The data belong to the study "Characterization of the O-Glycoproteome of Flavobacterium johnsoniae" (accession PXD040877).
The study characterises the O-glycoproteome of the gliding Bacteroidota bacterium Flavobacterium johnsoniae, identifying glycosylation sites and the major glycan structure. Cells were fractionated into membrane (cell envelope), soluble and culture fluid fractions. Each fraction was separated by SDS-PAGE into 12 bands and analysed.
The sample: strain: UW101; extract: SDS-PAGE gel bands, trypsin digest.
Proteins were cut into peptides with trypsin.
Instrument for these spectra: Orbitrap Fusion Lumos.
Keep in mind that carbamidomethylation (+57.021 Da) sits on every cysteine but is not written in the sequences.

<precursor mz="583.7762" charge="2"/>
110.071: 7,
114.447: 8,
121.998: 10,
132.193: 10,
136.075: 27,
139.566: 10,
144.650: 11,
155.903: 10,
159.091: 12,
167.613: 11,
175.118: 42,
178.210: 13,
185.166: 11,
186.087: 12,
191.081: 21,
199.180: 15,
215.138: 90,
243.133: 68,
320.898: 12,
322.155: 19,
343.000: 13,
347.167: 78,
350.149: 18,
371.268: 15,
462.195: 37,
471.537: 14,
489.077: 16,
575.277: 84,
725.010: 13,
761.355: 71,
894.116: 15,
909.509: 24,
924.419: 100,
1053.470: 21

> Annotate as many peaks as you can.
136.075,Imm-Y
159.091,Imm-W
175.118,y1
215.138,a2
243.133,b2
322.155,internal YW-CO
347.167,y3
350.149,internal YW
462.195,y4
575.277,y5
761.355,y6
924.419,y7
1053.470,y8

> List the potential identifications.
IEYWIDGDR [99%]